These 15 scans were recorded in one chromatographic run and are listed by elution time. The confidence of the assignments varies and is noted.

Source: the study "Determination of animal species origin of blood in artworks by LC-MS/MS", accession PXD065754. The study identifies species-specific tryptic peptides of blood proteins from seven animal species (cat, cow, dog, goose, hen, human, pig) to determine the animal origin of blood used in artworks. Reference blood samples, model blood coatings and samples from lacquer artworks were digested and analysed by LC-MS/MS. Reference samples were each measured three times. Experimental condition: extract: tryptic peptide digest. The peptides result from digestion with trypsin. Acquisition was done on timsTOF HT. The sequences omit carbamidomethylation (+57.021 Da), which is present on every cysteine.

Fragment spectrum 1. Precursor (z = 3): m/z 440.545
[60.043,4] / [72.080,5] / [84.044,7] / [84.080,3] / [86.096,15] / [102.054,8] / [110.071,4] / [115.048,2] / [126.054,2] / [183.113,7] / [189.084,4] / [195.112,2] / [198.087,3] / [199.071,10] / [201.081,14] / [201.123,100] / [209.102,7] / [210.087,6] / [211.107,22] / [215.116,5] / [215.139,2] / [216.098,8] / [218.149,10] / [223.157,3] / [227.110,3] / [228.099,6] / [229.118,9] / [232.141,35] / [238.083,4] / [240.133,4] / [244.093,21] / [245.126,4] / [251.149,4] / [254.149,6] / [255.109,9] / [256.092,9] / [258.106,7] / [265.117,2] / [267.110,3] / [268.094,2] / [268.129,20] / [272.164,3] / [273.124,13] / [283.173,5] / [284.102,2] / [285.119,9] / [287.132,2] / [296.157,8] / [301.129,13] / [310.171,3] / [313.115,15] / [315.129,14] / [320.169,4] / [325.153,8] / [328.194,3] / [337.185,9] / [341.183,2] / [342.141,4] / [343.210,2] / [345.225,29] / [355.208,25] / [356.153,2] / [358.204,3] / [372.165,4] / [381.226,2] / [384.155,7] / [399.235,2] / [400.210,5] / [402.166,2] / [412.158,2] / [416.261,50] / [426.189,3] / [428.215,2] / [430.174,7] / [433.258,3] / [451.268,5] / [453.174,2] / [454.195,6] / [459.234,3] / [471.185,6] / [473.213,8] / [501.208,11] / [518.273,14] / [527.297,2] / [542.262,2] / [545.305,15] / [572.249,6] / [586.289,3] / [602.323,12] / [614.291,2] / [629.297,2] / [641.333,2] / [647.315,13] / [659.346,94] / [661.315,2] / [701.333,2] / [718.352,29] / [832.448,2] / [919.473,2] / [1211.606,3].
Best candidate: ESGGASLAEYHAK
How sure: almost certain, 99%
Other candidates: none close
PTMs: none
Backbone bonds with an ion: 6 of 12
Species: Felis catus
Peak assignments:
mz,ion
201.123,y2-NH3
718.352,y6
355.208,y3
86.096,imm L/I
313.115,b4-H2O
518.273,y4
647.315,y5
501.208,int(AEYH)
199.071,b2-H2O
218.149,y2
256.092,b3-H2O
102.054,a1
216.098,int(GAS)
430.174,int(EYH)
84.044,imm E-H2O
384.155,b5-H2O
471.185,b6-H2O
372.165,int(YHA)
110.071,imm H
189.084,a2
198.087,int(GAS-H2O)
84.080,imm K-NH3
701.333,y6-NH3
402.166,b5

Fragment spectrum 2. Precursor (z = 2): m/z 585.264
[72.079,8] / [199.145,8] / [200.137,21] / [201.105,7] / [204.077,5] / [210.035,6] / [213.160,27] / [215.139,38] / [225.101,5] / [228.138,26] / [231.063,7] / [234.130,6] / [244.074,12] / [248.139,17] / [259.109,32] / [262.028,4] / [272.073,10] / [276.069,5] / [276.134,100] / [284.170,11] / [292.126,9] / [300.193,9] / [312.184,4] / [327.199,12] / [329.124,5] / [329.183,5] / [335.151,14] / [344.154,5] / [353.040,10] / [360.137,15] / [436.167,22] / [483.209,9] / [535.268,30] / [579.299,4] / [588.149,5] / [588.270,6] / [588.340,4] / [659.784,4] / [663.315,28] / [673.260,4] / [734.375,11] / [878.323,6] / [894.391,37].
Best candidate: FQCAQSICR
How sure: almost certain, 99%
Other candidates: none close
PTMs: only the fixed ones
Backbone bonds with an ion: 5 of 8
Species: Felis catus
Peak assignments:
mz,ion
276.134,b2
894.391,y7
259.109,b2-NH3
535.268,y4
663.315,y5
436.167,b3
248.139,a2
360.137,int(QCA)
335.151,y2
734.375,y6
329.183,int(QSI)

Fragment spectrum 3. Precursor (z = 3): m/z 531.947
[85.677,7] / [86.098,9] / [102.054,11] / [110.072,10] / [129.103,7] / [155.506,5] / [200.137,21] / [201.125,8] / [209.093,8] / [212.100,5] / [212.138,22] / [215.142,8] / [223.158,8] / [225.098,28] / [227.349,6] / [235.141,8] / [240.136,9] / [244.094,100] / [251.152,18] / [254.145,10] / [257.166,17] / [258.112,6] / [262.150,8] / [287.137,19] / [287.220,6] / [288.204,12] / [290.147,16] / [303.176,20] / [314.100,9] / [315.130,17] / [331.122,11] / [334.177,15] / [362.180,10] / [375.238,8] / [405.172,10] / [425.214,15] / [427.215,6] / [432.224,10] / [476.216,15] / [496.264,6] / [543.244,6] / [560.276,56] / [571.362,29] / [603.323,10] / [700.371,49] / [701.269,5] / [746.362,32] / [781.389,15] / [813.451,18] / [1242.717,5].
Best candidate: HSTVLENLPNKADR
How sure: almost certain, 99%
Other candidates: none close
PTMs: none
Backbone bonds with an ion: 7 of 13
Species: Felis catus
Peak assignments:
mz,ion
700.371,y6
225.098,b2
813.451,y7
290.147,y2
425.214,b4
334.177,b6++
781.389,b7
102.054,imm E
110.072,imm H
603.323,y5
86.098,imm L/I
496.264,b9++
Apparently also in the isolation window: DAGAWGAEQR (2+, m/z 530.74): b3 244.094, y2 303.176, b4 315.130, y5 560.276, y6 746.362

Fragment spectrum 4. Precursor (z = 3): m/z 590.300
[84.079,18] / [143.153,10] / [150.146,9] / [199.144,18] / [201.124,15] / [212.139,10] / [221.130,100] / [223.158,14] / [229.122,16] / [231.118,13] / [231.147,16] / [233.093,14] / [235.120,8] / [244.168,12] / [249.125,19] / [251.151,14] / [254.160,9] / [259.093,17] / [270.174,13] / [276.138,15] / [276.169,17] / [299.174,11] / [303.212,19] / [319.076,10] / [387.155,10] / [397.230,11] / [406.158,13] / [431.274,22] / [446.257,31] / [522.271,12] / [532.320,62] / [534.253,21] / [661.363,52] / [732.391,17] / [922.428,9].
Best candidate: KFEEFQADLETQKR
How sure: highly likely, 90%
Other candidates: none close
PTMs: none
Backbone bonds with an ion: 6 of 13
Species: Felis catus
Peak assignments:
mz,ion
532.320,y4
661.363,y5
431.274,y3
534.253,b4
303.212,y2
84.079,imm K-NH3
276.169,b2
406.158,int(FEE)

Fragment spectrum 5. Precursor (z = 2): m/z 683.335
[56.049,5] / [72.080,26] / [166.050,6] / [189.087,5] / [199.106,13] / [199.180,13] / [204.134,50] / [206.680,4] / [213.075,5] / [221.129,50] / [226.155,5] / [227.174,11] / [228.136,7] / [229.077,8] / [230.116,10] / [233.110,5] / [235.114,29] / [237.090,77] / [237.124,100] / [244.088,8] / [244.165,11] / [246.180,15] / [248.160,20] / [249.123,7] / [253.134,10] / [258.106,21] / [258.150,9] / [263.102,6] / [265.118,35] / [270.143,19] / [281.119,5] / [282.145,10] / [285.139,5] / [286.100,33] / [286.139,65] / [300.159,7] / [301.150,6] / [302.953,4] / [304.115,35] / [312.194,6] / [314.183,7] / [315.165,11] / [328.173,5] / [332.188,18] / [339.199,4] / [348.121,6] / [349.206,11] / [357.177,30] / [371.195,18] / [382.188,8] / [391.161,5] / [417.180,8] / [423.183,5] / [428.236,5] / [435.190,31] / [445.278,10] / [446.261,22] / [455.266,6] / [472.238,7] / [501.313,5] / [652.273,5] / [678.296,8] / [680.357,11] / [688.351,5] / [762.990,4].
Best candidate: TSDFNLDQLQGK
How sure: almost certain, 99%
Other candidates: none close
PTMs: none
Backbone bonds with an ion: 6 of 11
Species: Felis catus
Peak assignments:
mz,ion
204.134,y2
304.115,b3
286.100,b3-H2O
332.188,y3
315.165,y3-NH3
445.278,y4
678.296,b6
314.183,y3-H2O
189.087,b2
688.351,y6

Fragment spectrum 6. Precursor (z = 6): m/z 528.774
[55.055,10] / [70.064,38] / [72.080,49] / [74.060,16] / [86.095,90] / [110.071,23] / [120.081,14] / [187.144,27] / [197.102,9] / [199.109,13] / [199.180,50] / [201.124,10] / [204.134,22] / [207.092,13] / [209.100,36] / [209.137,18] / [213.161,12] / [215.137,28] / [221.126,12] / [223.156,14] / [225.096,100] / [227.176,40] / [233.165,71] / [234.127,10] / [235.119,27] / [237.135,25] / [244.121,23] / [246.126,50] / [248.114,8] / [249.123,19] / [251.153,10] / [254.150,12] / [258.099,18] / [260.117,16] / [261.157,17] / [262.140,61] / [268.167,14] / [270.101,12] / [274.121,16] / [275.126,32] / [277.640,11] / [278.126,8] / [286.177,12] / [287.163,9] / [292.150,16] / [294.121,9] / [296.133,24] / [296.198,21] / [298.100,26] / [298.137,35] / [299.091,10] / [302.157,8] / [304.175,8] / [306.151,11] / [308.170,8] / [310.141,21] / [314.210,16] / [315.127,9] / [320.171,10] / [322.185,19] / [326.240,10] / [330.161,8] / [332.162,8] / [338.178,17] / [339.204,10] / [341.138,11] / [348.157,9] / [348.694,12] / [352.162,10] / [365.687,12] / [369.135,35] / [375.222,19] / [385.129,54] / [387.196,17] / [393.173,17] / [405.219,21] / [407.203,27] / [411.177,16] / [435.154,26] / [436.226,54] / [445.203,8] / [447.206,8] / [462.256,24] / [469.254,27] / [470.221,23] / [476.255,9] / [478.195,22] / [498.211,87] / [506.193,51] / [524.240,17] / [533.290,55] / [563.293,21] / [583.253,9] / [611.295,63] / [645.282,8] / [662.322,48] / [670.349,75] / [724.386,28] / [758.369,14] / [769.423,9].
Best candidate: LLSHCLLVTLACHHPTEFTPAVHASLDK
How sure: highly likely, 90%
Other candidates: none close
PTMs: only the fixed ones
Backbone bonds with an ion: 12 of 27
Peak assignments:
mz,ion
86.095,imm L/I
498.211,int(LSHC)
670.349,y6
611.295,b5
262.140,y2
533.290,y5
385.129,int(SHC)
506.193,int(ACHH)
199.180,a2
72.080,imm V
227.176,b2
70.064,imm P
369.135,int(ACH)
724.386,b6
469.254,y9++
435.154,int(CHH)
462.256,y4
296.133,int(HAS)
110.071,imm H
405.219,int(PAVH)
296.198,b3-H2O
563.293,int(PAVHAS)
375.222,y3
338.178,int(LSH)
314.210,b3
74.060,y1++
411.177,int(HCL)
268.167,int(PAV)
120.081,imm F
286.177,int(TLA)
306.151,b5++
320.171,int(LSH-H2O)
769.423,y7
308.170,int(AVH)
278.126,int(HAS-H2O)

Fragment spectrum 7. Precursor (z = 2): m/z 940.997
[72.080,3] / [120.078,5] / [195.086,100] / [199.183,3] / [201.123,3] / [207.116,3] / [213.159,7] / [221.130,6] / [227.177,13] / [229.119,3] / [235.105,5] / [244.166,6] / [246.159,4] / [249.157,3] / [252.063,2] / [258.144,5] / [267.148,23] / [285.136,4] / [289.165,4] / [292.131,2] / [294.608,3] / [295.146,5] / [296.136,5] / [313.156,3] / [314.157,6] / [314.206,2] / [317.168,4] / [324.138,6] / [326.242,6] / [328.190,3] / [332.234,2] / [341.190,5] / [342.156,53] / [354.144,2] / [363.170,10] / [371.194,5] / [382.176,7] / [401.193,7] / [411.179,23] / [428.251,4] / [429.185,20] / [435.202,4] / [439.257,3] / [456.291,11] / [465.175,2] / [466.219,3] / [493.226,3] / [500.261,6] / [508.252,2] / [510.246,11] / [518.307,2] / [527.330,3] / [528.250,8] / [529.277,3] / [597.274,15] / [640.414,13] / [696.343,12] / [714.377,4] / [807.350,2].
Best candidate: GHFSVSVPVDTDIAPIAR
How sure: highly likely, 90%
Other candidates: none close
PTMs: none
Backbone bonds with an ion: 8 of 17
Species: Felis catus
Peak assignments:
mz,ion
195.086,b2
342.156,b3
411.179,b4-H2O
429.185,b4
597.274,b6-H2O
640.414,y6
696.343,b7-H2O
456.291,y4
510.246,b5-H2O
528.250,b5
401.193,a4
314.157,a3
500.261,a5
235.105,int(FS)
120.078,imm F
246.159,y2
285.136,int(HF)
527.330,y5
201.123,int(DI-CO)
229.119,int(DI)
72.080,imm V

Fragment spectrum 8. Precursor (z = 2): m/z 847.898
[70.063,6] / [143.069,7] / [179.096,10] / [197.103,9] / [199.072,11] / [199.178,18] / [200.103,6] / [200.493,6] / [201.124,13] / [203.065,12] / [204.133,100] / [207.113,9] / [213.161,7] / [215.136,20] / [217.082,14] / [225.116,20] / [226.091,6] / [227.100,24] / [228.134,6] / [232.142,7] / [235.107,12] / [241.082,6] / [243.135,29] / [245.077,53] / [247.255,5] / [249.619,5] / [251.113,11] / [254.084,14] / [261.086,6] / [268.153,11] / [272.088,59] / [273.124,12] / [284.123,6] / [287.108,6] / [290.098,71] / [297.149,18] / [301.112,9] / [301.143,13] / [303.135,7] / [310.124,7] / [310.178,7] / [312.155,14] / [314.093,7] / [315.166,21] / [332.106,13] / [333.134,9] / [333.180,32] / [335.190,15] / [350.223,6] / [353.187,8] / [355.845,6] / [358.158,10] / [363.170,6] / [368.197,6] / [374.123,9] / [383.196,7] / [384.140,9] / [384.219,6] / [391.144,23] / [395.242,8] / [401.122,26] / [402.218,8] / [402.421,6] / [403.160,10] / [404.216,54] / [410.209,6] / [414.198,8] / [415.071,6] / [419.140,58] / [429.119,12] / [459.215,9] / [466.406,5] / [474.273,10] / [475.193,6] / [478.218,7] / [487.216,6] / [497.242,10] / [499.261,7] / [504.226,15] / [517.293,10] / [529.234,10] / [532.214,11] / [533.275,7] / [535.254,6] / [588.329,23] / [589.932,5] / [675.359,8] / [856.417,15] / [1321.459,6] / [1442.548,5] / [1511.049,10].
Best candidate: SSDEIENGFQALAEGK
How sure: highly likely, 90%
Other candidates: none close
PTMs: none
Backbone bonds with an ion: 7 of 15
Species: Felis catus
Peak assignments:
mz,ion
204.133,y2
290.098,b3
272.088,b3-H2O
419.140,b4
404.216,y4
333.180,y3
588.329,y6
391.144,a4
315.166,y3-H2O
332.106,int(SDE)
358.158,int(DEI)
517.293,y5
301.112,int(ENG)
414.198,int(IENG)

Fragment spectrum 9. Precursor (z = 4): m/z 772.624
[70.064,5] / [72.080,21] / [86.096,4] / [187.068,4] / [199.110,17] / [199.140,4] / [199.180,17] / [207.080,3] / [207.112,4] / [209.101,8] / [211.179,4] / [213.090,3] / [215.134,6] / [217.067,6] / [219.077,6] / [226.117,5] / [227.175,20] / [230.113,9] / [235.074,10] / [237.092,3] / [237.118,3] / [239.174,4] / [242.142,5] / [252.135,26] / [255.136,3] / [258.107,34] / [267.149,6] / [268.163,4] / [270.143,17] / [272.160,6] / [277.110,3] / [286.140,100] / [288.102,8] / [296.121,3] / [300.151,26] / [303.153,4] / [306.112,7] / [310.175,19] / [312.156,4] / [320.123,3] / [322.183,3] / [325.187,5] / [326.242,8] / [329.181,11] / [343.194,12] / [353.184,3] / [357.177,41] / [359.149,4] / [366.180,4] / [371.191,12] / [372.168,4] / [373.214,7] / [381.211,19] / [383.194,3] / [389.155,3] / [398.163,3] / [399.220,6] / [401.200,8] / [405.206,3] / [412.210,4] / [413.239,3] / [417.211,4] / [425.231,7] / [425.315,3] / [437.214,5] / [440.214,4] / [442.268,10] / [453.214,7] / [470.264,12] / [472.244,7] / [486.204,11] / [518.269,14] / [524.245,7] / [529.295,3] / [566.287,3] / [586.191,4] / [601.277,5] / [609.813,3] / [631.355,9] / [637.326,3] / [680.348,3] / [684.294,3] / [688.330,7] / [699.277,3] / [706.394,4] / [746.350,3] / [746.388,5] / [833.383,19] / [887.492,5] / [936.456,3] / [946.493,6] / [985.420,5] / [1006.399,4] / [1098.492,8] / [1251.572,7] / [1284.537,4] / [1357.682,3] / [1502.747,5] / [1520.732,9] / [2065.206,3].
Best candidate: VADALTQAVAHM[+15.9949]DDLPTAM[+15.9949]SALSDLHAYK
How sure: highly likely, 90%
Other candidates: none close
PTMs: oxidation on M12 and oxidation on M19
Backbone bonds with an ion: 11 of 28
Peak assignments:
mz,ion
286.140,b3
357.177,b4
258.107,int(ADA)
252.135,int(PTA-H2O)
72.080,imm V
381.211,y3
310.175,y2
270.143,int(PTA)
518.269,y4
371.191,int(ADAL)
470.264,b5
329.181,a4
442.268,a5
1520.732,y14
631.355,y5
288.102,int(AM[+15.9949]S-H2O)
401.200,int(DALT)
306.112,int(AM[+15.9949]S)
946.493,y8
272.160,int(SAL)
437.214,int(DLHA)
746.388,y6
70.064,imm P
1502.747,y14-H2O
86.096,imm L/I
372.168,int(HAY)
417.211,y7++

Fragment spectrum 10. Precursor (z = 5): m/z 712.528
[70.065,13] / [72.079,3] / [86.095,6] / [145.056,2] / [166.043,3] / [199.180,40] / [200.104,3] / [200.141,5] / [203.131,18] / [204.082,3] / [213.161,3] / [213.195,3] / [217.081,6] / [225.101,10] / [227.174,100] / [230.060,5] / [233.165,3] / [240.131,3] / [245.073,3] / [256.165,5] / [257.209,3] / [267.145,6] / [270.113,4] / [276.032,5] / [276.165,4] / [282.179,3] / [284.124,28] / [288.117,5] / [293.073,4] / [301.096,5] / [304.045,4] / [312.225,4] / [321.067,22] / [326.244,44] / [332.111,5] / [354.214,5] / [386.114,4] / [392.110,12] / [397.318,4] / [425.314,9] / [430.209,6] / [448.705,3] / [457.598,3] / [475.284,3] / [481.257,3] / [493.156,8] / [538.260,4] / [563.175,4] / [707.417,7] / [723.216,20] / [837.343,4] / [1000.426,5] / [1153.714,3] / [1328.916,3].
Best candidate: CCATDDPPACYAHVFDEFKPLVEEPHNLVK
How sure: about even, 60%
Other candidates: other, about even, 40%
Peak assignments:
mz,ion
321.067,b2
723.216,b6
70.065,imm P
392.110,b3
493.156,b4
707.417,y6
86.095,imm L/I
354.214,y6++
332.111,int(TDD)
293.073,a2
72.079,imm V

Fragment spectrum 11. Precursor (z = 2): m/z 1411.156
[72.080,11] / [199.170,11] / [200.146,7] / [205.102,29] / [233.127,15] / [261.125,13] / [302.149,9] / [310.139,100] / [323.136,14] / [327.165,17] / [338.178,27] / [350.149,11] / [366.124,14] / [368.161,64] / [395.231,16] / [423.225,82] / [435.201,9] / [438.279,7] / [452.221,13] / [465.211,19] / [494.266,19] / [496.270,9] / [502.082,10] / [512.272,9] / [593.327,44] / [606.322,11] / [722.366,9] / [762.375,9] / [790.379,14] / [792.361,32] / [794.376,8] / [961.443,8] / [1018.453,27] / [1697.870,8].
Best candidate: GFYPPDIAVEWEITGQPEPENNYR
How sure: highly likely, 90%
Other candidates: none close
PTMs: none
Backbone bonds with an ion: 7 of 23
Species: Felis catus
Peak assignments:
mz,ion
310.139,int(PPD)
423.225,int(PPDI)
368.161,b3
593.327,int(PPDIAV)
792.361,y6
1018.453,y8
338.178,y2
465.211,b4
790.379,b7
452.221,y3
350.149,b3-H2O
72.080,imm V
496.270,int(PDIAV)
762.375,a7
435.201,y3-NH3

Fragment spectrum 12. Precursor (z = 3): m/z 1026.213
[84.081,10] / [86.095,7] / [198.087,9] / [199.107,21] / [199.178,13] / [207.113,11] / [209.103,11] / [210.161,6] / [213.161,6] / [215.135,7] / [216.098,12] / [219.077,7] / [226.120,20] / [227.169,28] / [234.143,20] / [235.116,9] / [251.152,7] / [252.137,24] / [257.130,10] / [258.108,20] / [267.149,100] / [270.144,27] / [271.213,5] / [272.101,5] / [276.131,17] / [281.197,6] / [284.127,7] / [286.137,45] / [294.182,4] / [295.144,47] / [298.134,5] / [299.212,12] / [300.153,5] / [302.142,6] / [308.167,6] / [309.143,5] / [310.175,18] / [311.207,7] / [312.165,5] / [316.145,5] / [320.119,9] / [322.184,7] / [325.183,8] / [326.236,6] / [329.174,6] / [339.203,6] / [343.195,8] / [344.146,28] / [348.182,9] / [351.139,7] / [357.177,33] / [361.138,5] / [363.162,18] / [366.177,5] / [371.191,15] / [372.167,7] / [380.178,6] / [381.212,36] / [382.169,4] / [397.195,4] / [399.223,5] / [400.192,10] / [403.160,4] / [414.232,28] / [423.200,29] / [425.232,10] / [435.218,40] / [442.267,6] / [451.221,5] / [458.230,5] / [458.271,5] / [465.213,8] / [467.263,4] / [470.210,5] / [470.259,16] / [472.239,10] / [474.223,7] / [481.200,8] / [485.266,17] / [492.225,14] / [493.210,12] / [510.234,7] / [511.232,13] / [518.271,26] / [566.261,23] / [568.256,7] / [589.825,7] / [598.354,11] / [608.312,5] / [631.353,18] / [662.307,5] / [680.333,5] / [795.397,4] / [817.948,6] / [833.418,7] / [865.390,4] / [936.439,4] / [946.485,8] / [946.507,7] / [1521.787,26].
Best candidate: KVADALTTAVAHLDDLPGALSALSDLHAYK
How sure: highly likely, 90%
Other candidates: none close
PTMs: none
Backbone bonds with an ion: 13 of 29
Peak assignments:
mz,ion
286.137,int(VAD)
381.212,y3
357.177,int(VADA)
414.232,b4
344.146,int(LDD)
1521.787,b15
518.271,y4
199.107,b4-NH3++
226.120,int(PGA)
258.108,int(ADA)
310.175,y2
631.353,y5
485.266,b5
371.191,int(ADAL)
299.212,b3
598.354,b6
84.081,imm K-NH3
481.200,int(HLDD)
343.195,int(TAVA)
322.184,int(AHL)
589.825,b12++
86.095,imm L/I
833.418,y7
372.167,int(HAY)
946.507,y8
210.161,b2-H2O
817.948,b16++
281.197,b3-H2O
339.203,int(LPGA)
366.177,int(HLD)
300.153,int(DAL)
271.213,a3
467.263,b5-H2O

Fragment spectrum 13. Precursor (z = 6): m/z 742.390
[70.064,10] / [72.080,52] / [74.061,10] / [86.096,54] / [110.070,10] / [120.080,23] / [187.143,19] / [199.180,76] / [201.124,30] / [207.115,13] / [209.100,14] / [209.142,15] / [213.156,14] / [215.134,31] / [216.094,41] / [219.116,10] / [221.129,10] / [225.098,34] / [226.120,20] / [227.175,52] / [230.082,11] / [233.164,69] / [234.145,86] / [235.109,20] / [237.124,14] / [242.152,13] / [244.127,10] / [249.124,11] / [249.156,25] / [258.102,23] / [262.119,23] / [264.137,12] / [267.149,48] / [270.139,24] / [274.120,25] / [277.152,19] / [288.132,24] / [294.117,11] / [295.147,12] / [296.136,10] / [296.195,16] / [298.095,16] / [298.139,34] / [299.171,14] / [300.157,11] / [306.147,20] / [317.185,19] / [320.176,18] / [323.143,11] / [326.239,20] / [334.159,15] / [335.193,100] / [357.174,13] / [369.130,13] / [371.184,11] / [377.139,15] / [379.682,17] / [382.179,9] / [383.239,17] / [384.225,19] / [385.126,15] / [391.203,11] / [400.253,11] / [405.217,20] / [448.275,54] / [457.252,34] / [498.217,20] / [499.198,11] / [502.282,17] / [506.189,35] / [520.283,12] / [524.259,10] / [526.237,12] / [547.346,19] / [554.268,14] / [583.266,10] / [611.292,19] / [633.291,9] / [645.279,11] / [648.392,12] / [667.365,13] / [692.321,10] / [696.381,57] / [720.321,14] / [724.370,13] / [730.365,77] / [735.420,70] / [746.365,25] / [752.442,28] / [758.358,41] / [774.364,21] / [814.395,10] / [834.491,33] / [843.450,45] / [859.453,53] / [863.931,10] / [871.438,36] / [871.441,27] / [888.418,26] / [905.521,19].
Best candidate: LLSHCLLVTLACHHPTEFTPAVHASLDKFFTAVSTVLTSK
How sure: highly likely, 90%
Other candidates: none close
PTMs: only the fixed ones
Backbone bonds with an ion: 12 of 39
Peak assignments:
mz,ion
335.193,y3
234.145,y2
199.180,a2
735.420,y7
696.381,a6
86.096,imm L/I
448.275,y4
227.175,b2
72.080,imm V
506.189,int(ACHH)
834.491,y8
120.080,imm F
306.147,b5++
905.521,y9
547.346,y5
317.185,y3-H2O
611.292,b5
296.195,b3-H2O
385.126,int(SHC)
724.370,b6
648.392,y6
296.136,int(HAS)
70.064,imm P
110.070,imm H
74.061,y1++

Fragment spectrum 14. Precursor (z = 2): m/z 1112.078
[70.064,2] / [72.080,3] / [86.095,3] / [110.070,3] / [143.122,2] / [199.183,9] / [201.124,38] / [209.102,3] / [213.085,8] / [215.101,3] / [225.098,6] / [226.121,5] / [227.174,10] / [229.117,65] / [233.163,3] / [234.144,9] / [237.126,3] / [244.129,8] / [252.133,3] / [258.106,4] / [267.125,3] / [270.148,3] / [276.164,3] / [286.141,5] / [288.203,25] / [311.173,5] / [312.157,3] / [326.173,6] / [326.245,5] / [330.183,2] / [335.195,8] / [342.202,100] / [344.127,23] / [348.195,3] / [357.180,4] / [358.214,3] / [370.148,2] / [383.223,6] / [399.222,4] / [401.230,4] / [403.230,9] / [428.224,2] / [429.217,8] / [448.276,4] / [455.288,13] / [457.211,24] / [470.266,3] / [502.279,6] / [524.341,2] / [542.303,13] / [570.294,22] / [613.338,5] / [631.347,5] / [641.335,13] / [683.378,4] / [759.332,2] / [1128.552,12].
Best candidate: DLLLPDMLLAPSTPDEVDLR
How sure: highly likely, 90%
Other candidates: none close
PTMs: none
Backbone bonds with an ion: 6 of 19
Species: Felis catus
Peak assignments:
mz,ion
342.202,b3
229.117,b2
201.124,a2
288.203,y2
457.211,int(LPDM)
344.127,int(PDM)
570.294,int(PDMLL)
455.288,b4
641.335,int(PDMLLA)
1128.552,y10
227.174,int(LL)
403.230,y3
213.085,int(PD)
326.173,int(LPD)
286.141,int(PST)
358.214,int(MLL)
72.080,imm V
86.095,imm L/I
215.101,int(VD)
70.064,imm P

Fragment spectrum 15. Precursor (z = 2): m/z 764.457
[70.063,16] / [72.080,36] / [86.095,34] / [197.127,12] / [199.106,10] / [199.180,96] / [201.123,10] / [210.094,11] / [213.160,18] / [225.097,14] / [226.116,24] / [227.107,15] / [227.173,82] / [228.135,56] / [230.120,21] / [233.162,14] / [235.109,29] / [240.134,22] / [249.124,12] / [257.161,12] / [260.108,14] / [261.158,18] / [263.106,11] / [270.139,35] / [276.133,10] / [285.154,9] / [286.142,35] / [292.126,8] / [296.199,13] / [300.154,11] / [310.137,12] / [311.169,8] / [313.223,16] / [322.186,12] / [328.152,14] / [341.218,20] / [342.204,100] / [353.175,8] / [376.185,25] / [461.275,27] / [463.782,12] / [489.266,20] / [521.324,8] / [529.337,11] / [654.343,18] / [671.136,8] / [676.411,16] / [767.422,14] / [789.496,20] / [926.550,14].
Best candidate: LIDFLHLLQLFR
How sure: almost certain, 99%
Other candidates: none close
PTMs: none
Backbone bonds with an ion: 7 of 11
Species: Felis catus
Peak assignments:
mz,ion
342.204,b3
199.180,a2
227.173,b2
86.095,imm L/I
461.275,a4
376.185,int(IDF)
789.496,y6
489.266,b4
676.411,y5
926.550,y7
463.782,y7++
322.186,y2